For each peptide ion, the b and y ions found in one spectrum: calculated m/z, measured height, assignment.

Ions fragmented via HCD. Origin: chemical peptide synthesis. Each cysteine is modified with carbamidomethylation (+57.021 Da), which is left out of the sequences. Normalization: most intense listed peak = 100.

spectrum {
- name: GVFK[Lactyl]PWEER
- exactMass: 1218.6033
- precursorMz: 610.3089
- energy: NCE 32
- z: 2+
157.097 : 72 <b2>
175.119 : 13 <y1>
304.162 : 14 <y2>
304.166 : 14 <b3>
358.672 : 4 <y5++>
394.211 : 1 <b6++>
433.204 : 6 <y3>
458.730 : 4 <y6++>
458.732 : 4 <b7++>
532.264 : 5 <y7++>
619.283 : 3 <y4>
716.336 : 100 <y5>
916.452 : 9 <y6>
916.456 : 9 <b7>
1045.499 : 1 <b8>
1063.521 : 9 <y7>
}

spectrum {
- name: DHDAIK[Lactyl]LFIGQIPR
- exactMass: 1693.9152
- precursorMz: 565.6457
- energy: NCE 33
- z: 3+
175.119 : 90 <y1>
439.157 : 100 <b4>
552.241 : 55 <b5>
664.408 : 4 <y11++>
752.357 : 51 <b6>
865.441 : 26 <b7>
1012.510 : 13 <b8>
1182.615 : 8 <b10>
1310.674 : 7 <b11>
}

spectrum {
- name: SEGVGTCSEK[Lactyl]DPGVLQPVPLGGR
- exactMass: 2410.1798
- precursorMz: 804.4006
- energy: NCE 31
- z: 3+
145.085 : 1 <y3++>
175.119 : 18 <y1>
217.082 : 10 <b2>
232.140 : 2 <y2>
250.153 : 12 <y5++>
274.103 : 10 <b3>
289.162 : 2 <y3>
348.214 : 2 <y7++>
373.172 : 6 <b4>
402.246 : 3 <y4>
412.243 : 2 <y8++>
499.299 : 32 <y5>
531.241 : 4 <b6>
595.356 : 5 <y12++>
598.367 : 4 <y6>
660.275 : 1 <b12++>
695.420 : 100 <y7>
823.478 : 21 <y8>
907.346 : 4 <b9>
936.562 : 15 <y9>
956.951 : 1 <b18++>
1020.015 : 1 <y19++>
1035.631 : 1 <y10>
1062.020 : 1 <b20++>
1107.462 : 1 <b10>
1189.705 : 1 <y12>
1504.848 : 1 <y14>
}

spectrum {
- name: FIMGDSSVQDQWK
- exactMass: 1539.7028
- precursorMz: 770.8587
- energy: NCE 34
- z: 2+
147.113 : 20 <y1>
261.160 : 74 <b2>
333.192 : 23 <y2>
392.200 : 5 <b3>
461.251 : 17 <y3>
576.278 : 29 <y4>
704.336 : 30 <y5>
803.405 : 24 <y6>
890.437 : 21 <y7>
977.469 : 42 <y8>
1092.496 : 23 <y9>
1149.517 : 100 <y10>
1280.558 : 93 <y11>
}

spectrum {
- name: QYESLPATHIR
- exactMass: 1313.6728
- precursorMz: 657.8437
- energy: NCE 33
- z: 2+
175.119 : 11 <y1>
288.203 : 2 <y2>
292.129 : 6 <b2>
299.177 : 1 <y5++>
347.703 : 12 <y6++>
421.172 : 4 <b3>
425.262 : 5 <y3>
508.204 : 1 <b4>
526.310 : 5 <y4>
597.347 : 5 <y5>
694.399 : 100 <y6>
807.484 : 8 <y7>
894.516 : 26 <y8>
1023.558 : 32 <y9>
1186.621 : 5 <y10>
}

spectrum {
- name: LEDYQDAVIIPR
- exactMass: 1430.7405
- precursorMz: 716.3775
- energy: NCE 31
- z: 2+
175.119 : 30 <y1>
243.134 : 52 <b2>
272.172 : 100 <y2>
358.161 : 75 <b3>
385.256 : 35 <y3>
498.340 : 46 <y4>
521.224 : 3 <b4>
537.801 : 1 <y9++>
595.314 : 1 <y10++>
597.408 : 31 <y5>
649.283 : 3 <b5>
668.445 : 43 <y6>
764.310 : 1 <b6>
783.472 : 76 <y7>
835.347 : 1 <b7>
911.531 : 54 <y8>
934.415 : 4 <b8>
1074.594 : 29 <y9>
1189.621 : 52 <y10>
1318.664 : 11 <y11>
}

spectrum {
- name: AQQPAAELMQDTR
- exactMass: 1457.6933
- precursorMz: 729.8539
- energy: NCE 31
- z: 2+
175.119 : 20 <y1>
200.103 : 66 <b2>
276.167 : 34 <y2>
328.162 : 23 <b3>
382.192 : 4 <y6++>
391.194 : 5 <y3>
425.214 : 1 <b4>
496.251 : 1 <b5>
517.750 : 1 <y9++>
519.252 : 7 <y4>
566.277 : 11 <y10++>
567.289 : 8 <b6>
630.306 : 1 <y11++>
650.293 : 21 <y5>
694.335 : 1 <y12++>
763.377 : 23 <y6>
809.415 : 1 <b8>
892.419 : 19 <y7>
963.456 : 13 <y8>
1034.494 : 10 <y9>
1131.546 : 100 <y10>
1259.605 : 7 <y11>
1284.589 : 1 <b12>
}

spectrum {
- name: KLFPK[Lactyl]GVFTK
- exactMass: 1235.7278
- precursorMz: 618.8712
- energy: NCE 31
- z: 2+
147.113 : 100 <y1>
242.186 : 19 <b2>
248.160 : 27 <y2>
276.163 : 9 <y5++>
372.226 : 9 <b6++>
376.221 : 6 <y6++>
389.255 : 20 <b3>
395.229 : 11 <y3>
424.747 : 28 <y7++>
494.297 : 2 <y4>
498.282 : 16 <y8++>
551.319 : 12 <y5>
686.424 : 3 <b5>
751.435 : 7 <y6>
842.513 : 11 <b7>
848.488 : 72 <y7>
989.582 : 8 <b8>
995.556 : 32 <y8>
1090.630 : 3 <b9>
1108.640 : 13 <y9>
}

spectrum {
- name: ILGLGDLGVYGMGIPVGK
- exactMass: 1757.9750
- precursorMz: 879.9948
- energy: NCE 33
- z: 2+
147.113 : 2 <y1>
204.134 : 25 <y2>
227.175 : 15 <b2>
284.197 : 30 <b3>
303.203 : 6 <y3>
397.281 : 1 <b4>
400.255 : 100 <y4>
454.302 : 1 <b5>
513.340 : 3 <y5>
569.329 : 5 <b6>
570.361 : 7 <y6>
682.413 : 1 <b7>
701.401 : 3 <y7>
739.435 : 1 <b8>
758.423 : 11 <y8>
838.503 : 1 <b9>
921.486 : 16 <y9>
1001.567 : 1 <b10>
1020.555 : 3 <y10>
1077.576 : 14 <y11>
1189.629 : 1 <b12>
1190.660 : 5 <y12>
1246.650 : 1 <b13>
1305.687 : 3 <y13>
1362.709 : 7 <y14>
1475.793 : 1 <y15>
1532.814 : 4 <y16>
}

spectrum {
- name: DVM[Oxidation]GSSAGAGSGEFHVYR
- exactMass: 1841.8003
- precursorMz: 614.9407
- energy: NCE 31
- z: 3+
175.119 : 59 <y1>
215.103 : 92 <b2>
287.658 : 25 <y4++>
338.182 : 65 <y2>
361.193 : 20 <y5++>
362.138 : 53 <b3>
419.159 : 8 <b4>
425.714 : 2 <y6++>
437.251 : 34 <y3>
454.225 : 14 <y7++>
497.741 : 37 <y8++>
506.192 : 3 <b5>
526.251 : 54 <y9++>
561.770 : 52 <y10++>
574.310 : 39 <y4>
590.281 : 100 <y11++>
593.224 : 1 <b6>
625.799 : 44 <y12++>
669.315 : 50 <y13++>
712.831 : 14 <y14++>
721.378 : 51 <y5>
741.342 : 44 <y15++>
814.860 : 6 <y16++>
850.421 : 11 <y6>
907.442 : 49 <y7>
994.474 : 30 <y8>
1051.496 : 62 <y9>
1122.533 : 19 <y10>
1179.554 : 66 <y11>
1250.591 : 11 <y12>
1337.623 : 5 <y13>
}

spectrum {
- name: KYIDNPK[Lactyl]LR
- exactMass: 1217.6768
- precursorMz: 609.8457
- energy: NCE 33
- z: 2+
175.119 : 17 <y1>
288.203 : 3 <y2>
292.166 : 13 <b2>
405.250 : 10 <b3>
488.319 : 3 <y3>
520.277 : 11 <b4>
585.372 : 40 <y4>
634.320 : 3 <b5>
699.415 : 63 <y5>
814.442 : 65 <y6>
927.526 : 100 <y7>
1044.572 : 1 <b8>
1090.589 : 86 <y8>
}